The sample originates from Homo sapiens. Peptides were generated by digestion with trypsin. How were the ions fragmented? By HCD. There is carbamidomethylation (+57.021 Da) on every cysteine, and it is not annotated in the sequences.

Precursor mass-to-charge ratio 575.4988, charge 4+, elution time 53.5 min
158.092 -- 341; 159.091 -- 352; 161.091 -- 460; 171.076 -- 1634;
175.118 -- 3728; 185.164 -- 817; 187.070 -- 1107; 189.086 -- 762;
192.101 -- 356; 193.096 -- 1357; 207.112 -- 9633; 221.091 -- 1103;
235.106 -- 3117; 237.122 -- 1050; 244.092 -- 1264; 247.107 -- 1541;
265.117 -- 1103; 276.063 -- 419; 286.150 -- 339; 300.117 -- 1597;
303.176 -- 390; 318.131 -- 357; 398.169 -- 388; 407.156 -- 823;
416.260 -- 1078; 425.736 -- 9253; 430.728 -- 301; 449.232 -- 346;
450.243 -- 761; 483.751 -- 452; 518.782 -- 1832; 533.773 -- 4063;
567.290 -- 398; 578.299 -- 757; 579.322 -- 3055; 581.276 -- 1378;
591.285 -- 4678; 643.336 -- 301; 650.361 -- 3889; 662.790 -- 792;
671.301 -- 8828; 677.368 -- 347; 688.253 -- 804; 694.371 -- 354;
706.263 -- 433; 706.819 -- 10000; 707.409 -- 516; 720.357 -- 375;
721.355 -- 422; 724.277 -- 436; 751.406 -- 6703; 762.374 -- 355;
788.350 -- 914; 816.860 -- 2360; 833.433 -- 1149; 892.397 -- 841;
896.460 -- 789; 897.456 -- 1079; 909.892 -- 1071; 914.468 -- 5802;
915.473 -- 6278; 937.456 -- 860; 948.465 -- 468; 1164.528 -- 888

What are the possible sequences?
STEYGEGYACDTDLRGWYR, 0.99

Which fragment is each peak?
- y1, 175.118
- y4, 581.276
- y6++, 425.736
- y8++, 533.773
- y9++, 591.285
- y10++, 671.301
- y11++, 706.819
- y12++, 788.350
- y13++, 816.860
- y15++, 909.892
- b2, 189.086
- b3, 318.131
- b7, 724.277
- y1-NH3, 158.092
- y5-NH3, 720.357
- y6-NH3, 833.433
- y7-NH3, 948.465
- y9-NH3, 1164.528
- y10-NH3++, 662.790
- b2-H2O, 171.076
- b3-H2O, 300.117
- b7-H2O, 706.263
- a2, 161.091
- internal GE, 187.070
- internal YG-CO, 193.096
- internal YA-CO, 207.112
- internal YG, 221.091
- internal YA, 235.106
- internal GEG, 244.092
- internal CD, 276.063
- internal YGEG, 407.156
- imm(W), 159.091